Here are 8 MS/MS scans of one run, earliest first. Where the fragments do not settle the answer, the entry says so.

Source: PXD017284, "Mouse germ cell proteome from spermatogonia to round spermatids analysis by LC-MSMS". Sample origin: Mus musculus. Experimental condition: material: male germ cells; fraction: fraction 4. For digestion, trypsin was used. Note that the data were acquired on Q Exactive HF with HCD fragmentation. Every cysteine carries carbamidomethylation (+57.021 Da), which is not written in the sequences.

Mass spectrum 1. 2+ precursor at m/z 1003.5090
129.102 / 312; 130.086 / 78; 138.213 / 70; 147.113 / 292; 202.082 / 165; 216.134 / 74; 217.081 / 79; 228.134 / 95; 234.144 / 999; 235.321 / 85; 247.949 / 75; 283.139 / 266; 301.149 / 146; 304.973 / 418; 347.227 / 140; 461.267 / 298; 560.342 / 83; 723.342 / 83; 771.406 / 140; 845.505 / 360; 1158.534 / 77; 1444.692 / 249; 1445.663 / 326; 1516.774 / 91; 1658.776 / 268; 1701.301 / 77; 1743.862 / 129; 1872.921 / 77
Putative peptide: NSVSINRPAMSASEVNISK via the M+2 peak
Conf.: 0.90
Source protein: Triacylglycerol hydrolase DDHD2 (Ddhd2, Q80Y98)
Fragment matches: 234.14 is y2; 129.10 is y1-H2O; 461.27 is y4; 147.11 is y1; 283.14 is b3-H2O; 1444.69 is b14; 202.08 is b2; 301.15 is b3; 347.23 is y3; 771.41 is b7; 228.13 is int. IN; 560.34 is y5; 217.08 is int. SE; 130.09 is y1-NH3; 1872.92 is y18-NH3; 216.13 is y2-H2O

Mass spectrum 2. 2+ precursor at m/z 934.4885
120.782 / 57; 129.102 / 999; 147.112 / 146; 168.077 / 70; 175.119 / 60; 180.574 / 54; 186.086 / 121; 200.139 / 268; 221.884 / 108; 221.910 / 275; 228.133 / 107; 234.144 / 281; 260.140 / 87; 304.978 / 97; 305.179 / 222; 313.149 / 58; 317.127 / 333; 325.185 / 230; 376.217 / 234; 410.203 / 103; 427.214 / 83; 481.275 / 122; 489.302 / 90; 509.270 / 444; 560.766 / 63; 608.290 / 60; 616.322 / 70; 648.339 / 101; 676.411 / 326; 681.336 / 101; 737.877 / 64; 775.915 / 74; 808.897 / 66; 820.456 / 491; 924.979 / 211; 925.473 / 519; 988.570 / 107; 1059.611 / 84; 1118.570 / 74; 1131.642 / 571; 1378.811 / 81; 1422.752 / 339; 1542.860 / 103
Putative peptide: QGMKPEHAGSLIELAASK via the M+1 peak
Conf.: 0.99
Source protein: E3 ubiquitin-protein ligase UBR4 (Ubr4, A2AN08)
Fragment matches: 129.10 is y1-H2O; 925.47 is parent-NH3²⁺; 1422.75 is y14; 317.13 is b3; 234.14 is y2; 376.22 is y4; 305.18 is y3; 924.98 is parent-H2O²⁺; 147.11 is y1; 186.09 is b2; 988.57 is y10; 489.30 is y5; 427.21 is b4-H2O; 168.08 is b2-H2O

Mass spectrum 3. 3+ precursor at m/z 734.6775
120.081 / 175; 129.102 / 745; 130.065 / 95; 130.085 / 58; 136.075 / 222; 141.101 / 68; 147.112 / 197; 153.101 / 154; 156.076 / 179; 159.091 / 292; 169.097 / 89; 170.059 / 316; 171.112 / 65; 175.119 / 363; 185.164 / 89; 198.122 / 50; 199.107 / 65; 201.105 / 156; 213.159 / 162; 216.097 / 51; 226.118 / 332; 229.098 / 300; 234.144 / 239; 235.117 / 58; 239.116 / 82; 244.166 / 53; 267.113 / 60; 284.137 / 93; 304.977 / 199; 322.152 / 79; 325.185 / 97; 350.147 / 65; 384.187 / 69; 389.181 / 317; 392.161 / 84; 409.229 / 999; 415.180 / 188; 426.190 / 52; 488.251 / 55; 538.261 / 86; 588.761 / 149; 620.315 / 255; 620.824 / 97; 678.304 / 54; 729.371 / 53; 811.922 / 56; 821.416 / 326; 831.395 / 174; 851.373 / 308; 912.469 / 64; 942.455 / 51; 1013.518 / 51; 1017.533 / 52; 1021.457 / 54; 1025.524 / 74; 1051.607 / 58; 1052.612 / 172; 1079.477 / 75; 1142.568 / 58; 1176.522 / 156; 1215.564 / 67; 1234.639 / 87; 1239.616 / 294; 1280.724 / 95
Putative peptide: WPMYPASQ(deam)PPSHPLSDPHR via the M+1 peak
Conf.: 0.75
Close rivals: WPMYPASQPPSHPLSDPHR via the M+2 peak - 0.05
Fragment matches for the first candidate: 409.23 is y3; 175.12 is y1; 821.42 is y7; 1239.62 is y11; 159.09 is W immonium; 620.32 is y11²⁺; 136.08 is Y immonium; 415.18 is b3; 284.14 is b2; 392.16 is int. PMY; 322.15 is int. PSH; 350.15 is int. DPH; 1142.57 is y10

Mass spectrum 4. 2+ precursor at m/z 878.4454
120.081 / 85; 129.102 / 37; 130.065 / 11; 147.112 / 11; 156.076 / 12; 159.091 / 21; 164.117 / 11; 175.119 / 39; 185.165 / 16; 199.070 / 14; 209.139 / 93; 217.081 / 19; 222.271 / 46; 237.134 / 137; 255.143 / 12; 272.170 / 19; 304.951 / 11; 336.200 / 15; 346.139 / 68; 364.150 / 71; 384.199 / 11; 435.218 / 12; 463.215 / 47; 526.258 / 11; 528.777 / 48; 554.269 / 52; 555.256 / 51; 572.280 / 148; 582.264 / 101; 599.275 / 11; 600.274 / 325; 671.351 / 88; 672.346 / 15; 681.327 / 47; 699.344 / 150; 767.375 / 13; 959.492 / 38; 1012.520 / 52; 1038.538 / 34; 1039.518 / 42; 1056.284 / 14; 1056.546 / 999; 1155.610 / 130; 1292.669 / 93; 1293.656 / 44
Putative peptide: ESFVHVPPSMLASTPR via the M+1 peak
Conf.: 0.99
Source protein: Predicted gene 4779 (Gm4779, A0A1B0GR91)
Fragment matches: 1056.55 is y10; 600.27 is b5; 699.34 is b6; 572.28 is a5; 237.13 is int. VH; 1155.61 is y11; 582.26 is b5-H2O; 209.14 is int. VH-CO; 1292.67 is y12; 671.35 is a6; 120.08 is F immonium; 364.15 is b3; 346.14 is b3-H2O; 528.78 is y10²⁺; 463.22 is b4; 681.33 is b6-H2O; 1039.52 is y10-NH3; 175.12 is y1; 959.49 is y9; 1038.54 is y10-H2O; 272.17 is y2; 217.08 is b2; 336.20 is int. VHV; 199.07 is b2-H2O; 255.14 is y2-NH3; 384.20 is int. FVH

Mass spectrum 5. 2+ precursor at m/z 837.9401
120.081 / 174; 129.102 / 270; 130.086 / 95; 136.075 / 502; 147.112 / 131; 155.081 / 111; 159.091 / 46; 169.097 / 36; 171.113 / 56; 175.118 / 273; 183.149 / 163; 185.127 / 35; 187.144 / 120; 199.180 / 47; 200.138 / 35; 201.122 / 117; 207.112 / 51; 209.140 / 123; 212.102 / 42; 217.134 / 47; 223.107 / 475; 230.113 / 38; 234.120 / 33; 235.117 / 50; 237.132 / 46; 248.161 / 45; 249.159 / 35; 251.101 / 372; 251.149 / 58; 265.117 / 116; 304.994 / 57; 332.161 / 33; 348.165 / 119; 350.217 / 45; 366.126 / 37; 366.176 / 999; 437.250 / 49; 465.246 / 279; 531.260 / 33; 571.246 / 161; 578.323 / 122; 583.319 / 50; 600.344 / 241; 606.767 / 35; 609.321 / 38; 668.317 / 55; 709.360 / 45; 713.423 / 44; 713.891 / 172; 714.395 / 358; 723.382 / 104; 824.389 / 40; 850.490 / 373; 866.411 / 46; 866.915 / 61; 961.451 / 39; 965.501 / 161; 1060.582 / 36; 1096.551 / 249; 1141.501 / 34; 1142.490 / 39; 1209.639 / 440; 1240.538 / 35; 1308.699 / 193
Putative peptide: DLHVLMDHLPNTLR via the M+1 peak
Conf.: 0.99
Source protein: Nucleolar pre-ribosomal-associated protein 1 (Urb1, Q571H0)
Fragment matches: 366.18 is b3; 1209.64 is y10; 850.49 is y7; 714.40 is y12-H2O²⁺; 465.25 is b4; 175.12 is y1; 1096.55 is y9; 600.34 is y5; 1308.70 is y11; 965.50 is y8; 209.14 is int. HV-CO; 578.32 is b5; 348.17 is b3-H2O; 201.12 is a2; 723.38 is y12²⁺; 251.15 is int. LH; 583.32 is y5-NH3; 437.25 is a4; 237.13 is int. HV; 709.36 is b6; 350.22 is int. LHV; 713.42 is y6; 212.10 is int. PN; 824.39 is b7; 961.45 is b8

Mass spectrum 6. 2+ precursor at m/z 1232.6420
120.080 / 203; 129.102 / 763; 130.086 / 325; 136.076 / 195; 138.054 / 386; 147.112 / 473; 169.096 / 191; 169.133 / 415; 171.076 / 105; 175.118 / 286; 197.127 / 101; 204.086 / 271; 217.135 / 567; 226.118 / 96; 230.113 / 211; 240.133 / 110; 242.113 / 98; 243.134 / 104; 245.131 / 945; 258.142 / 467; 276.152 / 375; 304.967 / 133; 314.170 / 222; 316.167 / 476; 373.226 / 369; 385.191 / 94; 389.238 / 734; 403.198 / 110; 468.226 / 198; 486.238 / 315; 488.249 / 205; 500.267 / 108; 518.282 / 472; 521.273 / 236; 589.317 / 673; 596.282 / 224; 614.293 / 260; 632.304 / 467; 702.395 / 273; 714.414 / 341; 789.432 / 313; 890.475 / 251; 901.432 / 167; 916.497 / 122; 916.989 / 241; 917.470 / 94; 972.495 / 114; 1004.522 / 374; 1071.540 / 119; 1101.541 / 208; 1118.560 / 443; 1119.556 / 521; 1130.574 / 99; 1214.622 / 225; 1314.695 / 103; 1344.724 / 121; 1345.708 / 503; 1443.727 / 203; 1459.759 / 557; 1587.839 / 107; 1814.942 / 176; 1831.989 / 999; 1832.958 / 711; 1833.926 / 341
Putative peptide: LMASTQPFKDIINNTSLAELEK via the M+1 peak
Conf.: 0.99
Source protein: Poly(A)-specific ribonuclease PARN (Parn, Q8VDG3)
Fragment matches: 1831.99 is y16; 245.13 is b2; 129.10 is y1-H2O; 389.24 is y3; 589.32 is y5; 217.14 is a2; 1459.76 is b13; 1119.56 is b10; 1345.71 is b12; 316.17 is b3; 147.11 is y1; 518.28 is y4; 258.14 is y2-H2O; 632.30 is b6; 1118.56 is y10; 276.15 is y2; 1004.52 is b9; 714.41 is int. PFKDII; 130.09 is y1-NH3; 486.24 is b5-H2O; 789.43 is y7; 702.40 is y6; 614.29 is b6-H2O; 890.48 is y8; 1214.62 is b11-H2O; 314.17 is int. LAE; 230.11 is int. TQ; 1101.54 is b10-H2O; 488.25 is int. PFKD; 120.08 is F immonium; 1814.94 is y16-NH3; 916.50 is y16²⁺; 1344.72 is y12; 403.20 is b4; 500.27 is y4-H2O; 1587.84 is y14; 243.13 is int. EL; 226.12 is int. QP; 385.19 is b4-H2O

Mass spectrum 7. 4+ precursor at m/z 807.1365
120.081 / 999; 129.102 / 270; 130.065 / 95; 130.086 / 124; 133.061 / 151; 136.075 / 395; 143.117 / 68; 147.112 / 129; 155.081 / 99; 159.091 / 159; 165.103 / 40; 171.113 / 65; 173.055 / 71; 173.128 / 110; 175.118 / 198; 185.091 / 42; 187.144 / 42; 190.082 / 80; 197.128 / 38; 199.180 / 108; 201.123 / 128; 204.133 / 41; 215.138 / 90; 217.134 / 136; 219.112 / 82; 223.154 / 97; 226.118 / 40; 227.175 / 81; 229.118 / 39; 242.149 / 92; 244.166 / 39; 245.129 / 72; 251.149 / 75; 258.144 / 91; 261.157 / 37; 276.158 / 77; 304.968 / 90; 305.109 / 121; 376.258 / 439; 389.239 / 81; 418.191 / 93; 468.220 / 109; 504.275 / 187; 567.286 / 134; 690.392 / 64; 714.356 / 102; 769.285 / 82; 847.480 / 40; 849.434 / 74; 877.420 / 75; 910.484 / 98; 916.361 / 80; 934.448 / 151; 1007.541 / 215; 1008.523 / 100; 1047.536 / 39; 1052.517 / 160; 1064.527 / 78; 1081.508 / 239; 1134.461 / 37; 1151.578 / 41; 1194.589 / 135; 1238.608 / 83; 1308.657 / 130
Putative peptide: SWDHNEFFAQFAGDHTLLTPGYSTIIEK via the M+1 peak
Conf.: 0.90
Source protein: Lysine-specific histone demethylase 1B (Kdm1b, Q8CIG3)
Fragment matches: 120.08 is F immonium; 136.08 is Y immonium; 129.10 is y1-H2O; 1007.54 is y9; 504.28 is y9²⁺; 159.09 is W immonium; 147.11 is y1; 130.09 is y1-NH3; 910.48 is y8; 258.14 is y2-H2O; 769.29 is b6; 389.24 is y3; 916.36 is b7; 276.16 is y2; 690.39 is y6; 1134.46 is b9

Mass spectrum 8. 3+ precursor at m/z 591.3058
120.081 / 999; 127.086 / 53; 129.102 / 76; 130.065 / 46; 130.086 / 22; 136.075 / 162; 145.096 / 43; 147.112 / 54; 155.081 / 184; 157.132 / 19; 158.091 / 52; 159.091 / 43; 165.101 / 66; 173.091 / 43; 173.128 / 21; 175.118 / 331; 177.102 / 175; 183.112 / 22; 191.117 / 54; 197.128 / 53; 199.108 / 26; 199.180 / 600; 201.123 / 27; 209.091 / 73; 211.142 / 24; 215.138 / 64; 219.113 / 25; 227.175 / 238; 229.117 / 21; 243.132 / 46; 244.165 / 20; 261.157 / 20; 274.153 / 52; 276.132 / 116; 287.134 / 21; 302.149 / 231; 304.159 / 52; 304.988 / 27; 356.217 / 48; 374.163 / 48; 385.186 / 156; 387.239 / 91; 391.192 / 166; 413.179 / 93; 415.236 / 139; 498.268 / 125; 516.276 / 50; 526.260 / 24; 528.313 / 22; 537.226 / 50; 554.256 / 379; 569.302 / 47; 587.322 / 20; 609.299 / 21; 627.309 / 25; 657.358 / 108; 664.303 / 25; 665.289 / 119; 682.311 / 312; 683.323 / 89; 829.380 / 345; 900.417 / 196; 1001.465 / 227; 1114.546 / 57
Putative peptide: LIEPGFLTAFQYSER via the M+1 peak
Conf.: 0.99
Source protein: Meiotic recombination protein DMC1/LIM15 homolog (Dmc1, Q61880)
Fragment matches: 120.08 is F immonium; 199.18 is a2; 554.26 is y4; 829.38 is y6; 175.12 is y1; 682.31 is y5; 227.18 is b2; 302.15 is int. PGF; 1001.47 is y8; 900.42 is y7; 155.08 is int. PG; 391.19 is y3; 136.08 is Y immonium; 665.29 is y5-NH3; 276.13 is int. FQ; 657.36 is b6; 215.14 is int. LT; 1114.55 is y9; 191.12 is int. AF-CO; 197.13 is int. LT-H2O; 127.09 is int. PG-CO; 304.16 is y2; 158.09 is y1-NH3; 537.23 is y4-NH3; 516.28 is int. PGFLT; 374.16 is y3-NH3; 356.22 is b3; 243.13 is int. IE; 173.09 is int. TA; 145.10 is int. TA-CO; 219.11 is int. AF; 664.30 is y5-H2O; 287.13 is y2-NH3; 261.16 is int. FL